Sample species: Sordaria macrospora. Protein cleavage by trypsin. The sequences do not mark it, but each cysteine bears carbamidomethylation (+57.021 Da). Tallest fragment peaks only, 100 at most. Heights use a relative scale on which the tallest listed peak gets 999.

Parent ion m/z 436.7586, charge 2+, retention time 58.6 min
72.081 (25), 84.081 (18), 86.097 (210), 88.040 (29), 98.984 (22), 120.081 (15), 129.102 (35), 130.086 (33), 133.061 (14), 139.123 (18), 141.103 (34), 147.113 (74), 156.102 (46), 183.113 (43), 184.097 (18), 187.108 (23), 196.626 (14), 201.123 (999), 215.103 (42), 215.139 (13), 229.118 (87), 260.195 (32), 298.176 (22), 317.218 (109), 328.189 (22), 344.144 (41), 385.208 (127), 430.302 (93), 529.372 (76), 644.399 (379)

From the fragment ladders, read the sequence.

With m/z 436.7586 and charge 2+, the precursor has a neutral mass of 871.503 Da.

Reading from the C-terminal end, the y series starts at water plus a proton (19.018):
y1 147.113: +128.095 = K
y2 260.195: +113.082 = L/I
y3 317.218: +57.023 = G
y4 430.302: +113.084 = L/I
y5 529.372: +99.070 = V
y6 644.399: +115.027 = D
From the final y ion to the whole peptide (MH+): 228.11 = tentatively D + L/I, or E + V, or M + P, order unknown

b series, N-terminal residue first, counted from a proton (1.007):
b2 229.118: +228.111 = tentatively D + L/I, or E + V, or M + P, order unknown
b3 344.144: +115.026 = D

Putting the steps together: [228.111]DVLGLK. This is not a full sequence. Any L could be I.

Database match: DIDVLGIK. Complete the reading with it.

The gap of 228.111 is DI, calculated 228.111.
The whole peptide comes to 871.501 Da, against 871.503 measured.

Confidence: 99%
Identified fragments: 147.11 -> y1 +K, 260.20 -> y2 +I, 317.22 -> y3 +G, 430.30 -> y4 +L, 529.37 -> y5 +V, 644.40 -> y6 +D, 229.12 -> b2 +DI, 344.14 -> b3 +D, 129.10 -> y1-18, 130.09 -> y1-17, 88.04 -> a1, 201.12 -> a2, 187.11 -> DV-28 internal, 215.10 -> DV internal, 328.19 -> IDV internal, 385.21 -> DVLG internal, 72.08 -> Imm-V, 84.08 -> Imm-K-17, 86.10 -> Imm-L/I